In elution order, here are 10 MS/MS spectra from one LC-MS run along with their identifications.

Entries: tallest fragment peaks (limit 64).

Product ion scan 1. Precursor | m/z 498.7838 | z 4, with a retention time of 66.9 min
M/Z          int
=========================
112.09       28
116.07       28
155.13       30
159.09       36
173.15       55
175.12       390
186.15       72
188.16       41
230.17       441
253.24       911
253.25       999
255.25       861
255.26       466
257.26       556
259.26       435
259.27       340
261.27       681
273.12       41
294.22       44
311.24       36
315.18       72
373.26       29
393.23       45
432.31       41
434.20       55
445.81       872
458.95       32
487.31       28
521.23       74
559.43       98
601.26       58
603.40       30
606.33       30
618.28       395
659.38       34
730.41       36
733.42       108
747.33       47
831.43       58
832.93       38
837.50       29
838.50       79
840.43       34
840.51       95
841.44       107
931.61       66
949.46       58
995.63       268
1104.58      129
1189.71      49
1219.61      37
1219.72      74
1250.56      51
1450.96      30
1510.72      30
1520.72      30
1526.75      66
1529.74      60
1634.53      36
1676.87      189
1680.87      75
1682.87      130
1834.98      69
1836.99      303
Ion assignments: 175.12 y1 +R; 434.20 y4 +SGD; 521.23 y5 +S; 618.28 y6 +P; 747.33 y7 +E; 1104.58 y8 +K(+229.16); 1219.61 y9 +D; 294.22 b1 2+ +(+229.16)-K(+229.16); 458.95 b5 3+; 273.12 y2-NH3; 601.26 y6-NH3; 559.43 a1; 112.09 imm R-NH3; 159.09 imm W; 230.17 tag ion
Sequences that fit:
* (+229.16)-K(+229.16)WDK(+229.16)EPSSGDR (0.90)
Theoretical neutral mass: 1991.1045 Da | Precursor error: +0.8 ppm | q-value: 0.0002

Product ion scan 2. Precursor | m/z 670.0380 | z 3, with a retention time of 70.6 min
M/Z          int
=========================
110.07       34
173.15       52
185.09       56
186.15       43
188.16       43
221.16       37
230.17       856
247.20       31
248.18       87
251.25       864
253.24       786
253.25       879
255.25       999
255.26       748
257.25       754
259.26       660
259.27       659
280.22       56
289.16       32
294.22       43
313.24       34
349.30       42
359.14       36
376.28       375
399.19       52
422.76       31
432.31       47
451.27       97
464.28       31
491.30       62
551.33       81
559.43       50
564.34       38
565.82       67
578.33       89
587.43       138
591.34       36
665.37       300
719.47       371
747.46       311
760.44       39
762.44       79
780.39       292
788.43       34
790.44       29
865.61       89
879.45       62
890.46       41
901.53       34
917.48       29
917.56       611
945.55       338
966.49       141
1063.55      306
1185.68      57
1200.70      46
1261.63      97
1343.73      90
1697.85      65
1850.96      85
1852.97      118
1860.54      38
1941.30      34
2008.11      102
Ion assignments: 376.28 y1 +K(+229.16); 491.30 y2 +D; 578.33 y3 +S; 665.37 y4 +S; 780.39 y5 +D; 879.45 y6 +V; 966.49 y7 +S; 1063.55 y8 +P; 587.43 b1 +(+229.16)-K(+229.16); 294.22 b1 2+; 747.46 b2 +C(+57.02); 422.76 b3 2+ +P; 945.55 b4 +T; 1343.73 b8; 464.28 b4-H2O 2+; 559.43 a1; 719.47 a2; 2008.11 parent; 359.14 int. C(+57.02)PT; 399.19 int. PSVD; 230.17 tag ion
Sequences that fit:
* (+229.16)-K(+229.16)C(+57.02)PTPSVDSSDK(+229.16) (0.99)
Theoretical neutral mass: 2007.0915 Da | Precursor error: +0.3 ppm | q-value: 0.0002

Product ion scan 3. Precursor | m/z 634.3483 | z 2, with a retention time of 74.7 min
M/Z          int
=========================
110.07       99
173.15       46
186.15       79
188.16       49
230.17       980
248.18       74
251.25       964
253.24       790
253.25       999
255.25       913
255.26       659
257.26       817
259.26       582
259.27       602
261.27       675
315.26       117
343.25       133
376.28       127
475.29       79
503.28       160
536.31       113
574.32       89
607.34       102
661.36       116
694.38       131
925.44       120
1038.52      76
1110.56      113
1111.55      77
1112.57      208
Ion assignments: 376.28 y1 +K(+229.16); 536.31 y2 +C(+57.02); 607.34 y3 +A; 694.38 y4 +S; 925.44 y6 +C(+57.02)A; 343.25 b1 +(+229.16)-L; 503.28 b2 +C(+57.02); 574.32 b3 +A; 661.36 b4 +S; 315.26 a1; 475.29 a2; 230.17 tag ion
Sequences that fit:
* (+229.16)-LC(+57.02)ASAC(+57.02)K(+229.16) (0.90)
Theoretical neutral mass: 1266.6830 Da | Precursor error: -0.8 ppm | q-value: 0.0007

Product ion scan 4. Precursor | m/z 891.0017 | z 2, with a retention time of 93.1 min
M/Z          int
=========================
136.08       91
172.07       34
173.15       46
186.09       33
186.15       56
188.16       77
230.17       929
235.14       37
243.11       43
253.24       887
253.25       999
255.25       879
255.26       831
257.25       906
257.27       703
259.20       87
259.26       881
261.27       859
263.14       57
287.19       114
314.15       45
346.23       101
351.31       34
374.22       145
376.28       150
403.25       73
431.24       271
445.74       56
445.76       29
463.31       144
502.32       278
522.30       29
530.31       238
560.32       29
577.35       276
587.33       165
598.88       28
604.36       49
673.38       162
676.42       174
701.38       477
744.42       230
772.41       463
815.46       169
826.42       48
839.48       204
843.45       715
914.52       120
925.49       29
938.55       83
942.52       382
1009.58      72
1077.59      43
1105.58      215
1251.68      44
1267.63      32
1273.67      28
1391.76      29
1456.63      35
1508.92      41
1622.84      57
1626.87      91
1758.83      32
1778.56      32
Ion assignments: 376.28 y1 +K(+229.16); 463.31 y2 +S; 577.35 y3 +N; 676.42 y4 +V; 839.48 y5 +Y; 938.55 y6 +V; 1009.58 y7 +A; 1251.68 y10 +GNA; 287.19 b1 +(+229.16)-G; 374.22 b2 +S; 431.24 b3 +G; 530.31 b4 +V; 587.33 b5 +G; 701.38 b6 +N; 772.41 b7 +A; 843.45 b8 +A; 942.52 b9 +V; 1105.58 b10 +Y; 560.32 y3-NH3; 826.42 b8-NH3; 925.49 b9-NH3; 259.20 a1; 346.23 a2; 403.25 a3; 502.32 a4; 673.38 a6; 744.42 a7; 815.46 a8; 914.52 a9; 1077.59 a10; 243.11 int. GNA; 314.15 int. GNAA; 136.08 imm Y; 230.17 tag ion
Sequences that fit:
* (+229.16)-GSGVGNAAVYVNSK(+229.16) (0.99)
Theoretical neutral mass: 1779.9885 Da | Precursor error: +0.2 ppm | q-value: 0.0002

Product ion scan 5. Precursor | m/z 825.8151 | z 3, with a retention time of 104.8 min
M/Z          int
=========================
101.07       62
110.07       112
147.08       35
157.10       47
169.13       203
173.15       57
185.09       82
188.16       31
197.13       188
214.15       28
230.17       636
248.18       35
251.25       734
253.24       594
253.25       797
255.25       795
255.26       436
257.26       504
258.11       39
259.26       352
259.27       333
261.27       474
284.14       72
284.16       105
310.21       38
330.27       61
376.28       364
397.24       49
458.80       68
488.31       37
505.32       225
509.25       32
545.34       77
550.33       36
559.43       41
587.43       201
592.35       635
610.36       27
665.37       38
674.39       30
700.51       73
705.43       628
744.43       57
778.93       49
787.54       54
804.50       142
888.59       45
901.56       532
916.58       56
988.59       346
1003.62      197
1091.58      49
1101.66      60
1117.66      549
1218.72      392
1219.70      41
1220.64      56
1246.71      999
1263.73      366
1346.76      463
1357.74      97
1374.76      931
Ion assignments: 376.28 y1 +K(+229.16); 505.32 y2 +E; 592.35 y3 +S; 705.43 y4 +L; 804.50 y5 +V; 901.56 y6 +P; 988.59 y7 +S; 1101.66 y8 +I; 587.43 b1 +(+229.16)-K(+229.16); 700.51 b2 +L; 787.54 b3 +S; 916.58 b4 +E; 458.80 b4 2+; 1003.62 b5 +S; 1117.66 b6 +N; 1246.71 b7 +E; 1374.76 b8 +Q; 744.43 b9 2+ +I; 550.33 b6-H2O 2+; 1357.74 b8-NH3; 778.93 b10-H2O 2+; 559.43 a1; 888.59 a4; 1346.76 a8; 157.10 int. SP-CO; 169.13 int. PV-CO; 185.09 int. SP; 197.13 int. PV; 258.11 int. EQ; 284.16 int. SPV; 310.21 int. PVL; 397.24 int. ISPV; 101.07 imm Q; 230.17 tag ion
Sequences that fit:
* (+229.16)-K(+229.16)LSESNEQISPVLSEK(+229.16) (0.99)
Theoretical neutral mass: 2474.4201 Da | Precursor error: +1.4 ppm | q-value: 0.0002

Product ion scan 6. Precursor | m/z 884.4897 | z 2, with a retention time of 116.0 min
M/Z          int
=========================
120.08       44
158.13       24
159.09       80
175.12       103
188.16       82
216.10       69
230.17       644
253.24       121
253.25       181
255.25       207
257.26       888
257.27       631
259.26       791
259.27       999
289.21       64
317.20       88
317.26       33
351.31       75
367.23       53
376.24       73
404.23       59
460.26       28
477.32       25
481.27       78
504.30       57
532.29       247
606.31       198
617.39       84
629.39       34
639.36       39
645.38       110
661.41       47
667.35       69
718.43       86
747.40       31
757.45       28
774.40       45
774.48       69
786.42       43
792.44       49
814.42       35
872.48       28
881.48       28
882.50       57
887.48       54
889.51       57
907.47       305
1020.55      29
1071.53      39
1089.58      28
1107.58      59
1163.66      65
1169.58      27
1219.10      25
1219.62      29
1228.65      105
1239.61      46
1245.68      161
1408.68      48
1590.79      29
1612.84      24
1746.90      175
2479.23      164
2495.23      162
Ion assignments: 477.32 y2 +TK(+229.16); 661.41 y4 +PS; 718.43 y5 +G; 606.31 b4; 774.40 b6 +PA; 887.48 b7 +I; 120.08 imm F; 230.17 tag ion
Sequences that fit:
* (+229.16)-FGGDPAIYGPSTK(+229.16) (0.90)
Theoretical neutral mass: 1766.9609 Da | Precursor error: +2.2 ppm | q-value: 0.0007
Probably mixed in: (+229.16)-SSQIFDLSWDAERDQNK(+229.16)R (3+), giving 175.12 y1; 404.23 b2; 532.29 b3; 645.38 b4; 774.48 y4; 792.44 b5; 889.51 y5; 907.47 b6; 1245.68 y8; 1746.90 y12

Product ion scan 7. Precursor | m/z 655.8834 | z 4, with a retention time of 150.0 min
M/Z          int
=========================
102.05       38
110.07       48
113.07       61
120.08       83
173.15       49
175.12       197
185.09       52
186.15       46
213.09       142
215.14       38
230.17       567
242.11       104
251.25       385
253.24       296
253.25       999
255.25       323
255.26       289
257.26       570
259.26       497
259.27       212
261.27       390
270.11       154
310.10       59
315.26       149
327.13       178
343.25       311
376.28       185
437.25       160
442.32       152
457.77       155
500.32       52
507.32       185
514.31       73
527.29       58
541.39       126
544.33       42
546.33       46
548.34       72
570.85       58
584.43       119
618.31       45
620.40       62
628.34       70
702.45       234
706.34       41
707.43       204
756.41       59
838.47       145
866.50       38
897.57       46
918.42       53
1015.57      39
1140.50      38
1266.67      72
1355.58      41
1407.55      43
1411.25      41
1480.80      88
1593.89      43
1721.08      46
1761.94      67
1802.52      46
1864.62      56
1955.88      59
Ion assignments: 175.12 y1 +R; 437.25 y3 +YV; 1266.67 y8; 1480.80 y10 +TL; 1593.89 y11 +L; 702.45 b2 +(+229.16)-K(+229.16)D; 457.77 b4 2+ +PD; 514.31 b5 2+ +L; 570.85 b6 2+ +L; 102.05 imm E; 230.17 tag ion
Sequences that fit:
* (+229.16)-K(+229.16)DPDLLTLEDIK(+229.16)DYVR (0.90)
Theoretical neutral mass: 2619.5092 Da | Precursor error: -1.8 ppm | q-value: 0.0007

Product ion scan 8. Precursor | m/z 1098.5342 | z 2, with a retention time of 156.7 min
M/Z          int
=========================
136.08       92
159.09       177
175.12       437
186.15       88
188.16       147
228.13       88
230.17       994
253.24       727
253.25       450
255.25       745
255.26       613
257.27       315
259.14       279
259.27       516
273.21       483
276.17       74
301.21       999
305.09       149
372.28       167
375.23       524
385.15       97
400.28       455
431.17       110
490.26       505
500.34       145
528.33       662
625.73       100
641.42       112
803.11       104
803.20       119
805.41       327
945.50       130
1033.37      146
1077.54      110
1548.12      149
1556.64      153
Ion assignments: 175.12 y1 +R; 276.17 y2 +T; 375.23 y3 +V; 490.26 y4 +D; 805.41 y7 +SLD; 301.21 b1 +(+229.16)-A; 400.28 b2 +V; 528.33 b3 +Q; 641.42 b4 +I; 945.50 b7 +C(+57.02)SG; 259.14 y2-NH3; 273.21 a1; 372.28 a2; 500.34 a3; 228.13 int. VQ; 305.09 int. C(+57.02)SG; 431.17 int. SLDD; 159.09 imm W; 230.17 tag ion
Sequences that fit:
* (+229.16)-AVQIC(+57.02)SGMWESLDDVTR (0.99)
Theoretical neutral mass: 2195.0554 Da | Precursor error: -0.7 ppm | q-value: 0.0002

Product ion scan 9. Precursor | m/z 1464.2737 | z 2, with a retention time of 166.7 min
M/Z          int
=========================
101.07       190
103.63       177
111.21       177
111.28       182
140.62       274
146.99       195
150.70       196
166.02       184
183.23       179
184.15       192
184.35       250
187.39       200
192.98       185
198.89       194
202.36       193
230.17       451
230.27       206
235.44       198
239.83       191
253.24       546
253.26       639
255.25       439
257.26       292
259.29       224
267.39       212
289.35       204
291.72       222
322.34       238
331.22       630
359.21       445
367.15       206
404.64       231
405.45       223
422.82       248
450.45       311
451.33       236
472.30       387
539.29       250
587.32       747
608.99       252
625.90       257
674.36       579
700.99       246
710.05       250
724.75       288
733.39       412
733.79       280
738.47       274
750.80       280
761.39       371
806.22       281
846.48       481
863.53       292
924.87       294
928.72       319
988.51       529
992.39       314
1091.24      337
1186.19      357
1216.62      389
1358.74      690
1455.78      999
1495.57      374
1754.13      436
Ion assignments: 1358.74 y13; 1455.78 y14 +P; 359.21 b1 +(+229.16)-E; 472.30 b2 +I; 587.32 b3 +D; 674.36 b4 +S; 761.39 b5 +S; 988.51 b7 +LN; 1216.62 b9 +ID; 331.22 a1; 733.39 a5; 101.07 imm Q; 230.17 tag ion
Sequences that fit:
* (+229.16)-EIDSSLNIDQQPPVTLSGSALMNIR (0.90)
Theoretical neutral mass: 2926.5273 Da | Precursor error: +1.9 ppm | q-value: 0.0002

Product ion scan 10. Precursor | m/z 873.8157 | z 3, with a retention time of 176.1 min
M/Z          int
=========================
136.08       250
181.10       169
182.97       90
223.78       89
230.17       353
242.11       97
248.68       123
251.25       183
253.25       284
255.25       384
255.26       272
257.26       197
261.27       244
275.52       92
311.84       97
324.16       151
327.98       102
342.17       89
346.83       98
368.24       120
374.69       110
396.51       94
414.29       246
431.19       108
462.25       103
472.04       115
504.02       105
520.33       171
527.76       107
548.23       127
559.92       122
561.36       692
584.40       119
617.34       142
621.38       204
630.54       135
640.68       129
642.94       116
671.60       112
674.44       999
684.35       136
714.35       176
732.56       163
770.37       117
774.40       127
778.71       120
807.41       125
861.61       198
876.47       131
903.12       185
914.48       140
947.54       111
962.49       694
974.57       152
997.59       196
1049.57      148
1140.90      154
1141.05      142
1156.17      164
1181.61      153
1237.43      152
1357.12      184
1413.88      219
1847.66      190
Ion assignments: 520.33 y3 +GSK(+229.16); 621.38 y4 +T; 962.49 y7 +PDE; 414.29 b2 +(+229.16)-LA; 561.36 b3 +F; 674.44 b4 +L; 997.59 b7 +PPE; 324.16 int. PPE; 136.08 imm Y; 230.17 tag ion
Sequences that fit:
* (+229.16)-LAFLPPEPTYSLVPDETGSK(+229.16) (0.90)
Theoretical neutral mass: 2618.4249 Da | Precursor error: +0.1 ppm | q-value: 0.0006

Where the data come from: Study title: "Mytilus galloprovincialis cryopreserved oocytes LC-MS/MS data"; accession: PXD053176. The analysed material came from Mytilus galloprovincialis. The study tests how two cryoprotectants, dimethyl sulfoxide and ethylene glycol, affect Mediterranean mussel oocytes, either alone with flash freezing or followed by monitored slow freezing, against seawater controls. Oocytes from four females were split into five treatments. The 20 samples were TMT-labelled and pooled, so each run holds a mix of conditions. Protein extraction, acetone precipitation, TCEP reduction, iodoacetamide alkylation, trypsin digestion, TMT10plex labelling, multiplexing and pre-fractionation into 8 fractions; LC-ESI-MS/MS on an LTQ Orbitrap Elite. Sample conditions: material: oocytes; multiplexed conditions: seawater control, DMSO 1.5 M, ethylene glycol 1.5 M, each cryoprotectant with flash freezing or monitored slow freezing; fraction: 5. Proteins were cut into peptides with trypsin. Instrument | LTQ Orbitrap Elite.